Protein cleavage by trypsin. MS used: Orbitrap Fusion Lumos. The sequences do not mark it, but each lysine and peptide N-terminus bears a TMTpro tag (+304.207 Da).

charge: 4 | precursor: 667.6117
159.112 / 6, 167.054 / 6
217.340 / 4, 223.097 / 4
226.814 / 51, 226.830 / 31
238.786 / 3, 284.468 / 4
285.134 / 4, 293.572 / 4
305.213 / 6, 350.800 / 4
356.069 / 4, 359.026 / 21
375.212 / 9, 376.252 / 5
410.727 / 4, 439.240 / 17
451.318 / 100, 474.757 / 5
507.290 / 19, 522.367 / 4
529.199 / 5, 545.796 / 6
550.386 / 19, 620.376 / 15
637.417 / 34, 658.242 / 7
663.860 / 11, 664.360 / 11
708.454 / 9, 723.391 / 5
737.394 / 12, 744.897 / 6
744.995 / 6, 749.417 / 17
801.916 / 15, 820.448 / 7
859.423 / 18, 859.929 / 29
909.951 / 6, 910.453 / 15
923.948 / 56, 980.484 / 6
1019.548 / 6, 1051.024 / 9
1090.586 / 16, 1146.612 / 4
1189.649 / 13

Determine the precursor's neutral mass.
The value is 2666.418 Da, the product of (m/z − 1.00728) and 4.

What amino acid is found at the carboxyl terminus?
Lysine [K].

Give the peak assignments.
[(285.134, "internal HF"), (305.213, "tag ion"), (376.252, "b1"), (451.318, "y1"), (507.290, "b2"), (529.199, "internal HFED"), (550.386, "y2"), (620.376, "b3"), (637.417, "y3"), (663.860, "b11 2+"), (664.360, "b11 2+ iso1"), (708.454, "y4"), (737.394, "b12 2+"), (749.417, "b4"), (801.916, "b13 2+"), (820.448, "b5"), (859.423, "b14 2+"), (859.929, "b14 2+ iso1"), (923.948, "b15 2+"), (980.484, "b16 2+"), (1019.548, "b8"), (1090.586, "b9"), (1189.649, "b10")]

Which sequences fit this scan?
AMIEAGAAAVHFEDQ[Deamidated]LASVK
P(correct): 0.98

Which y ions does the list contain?
y1, y2, y3 and y4.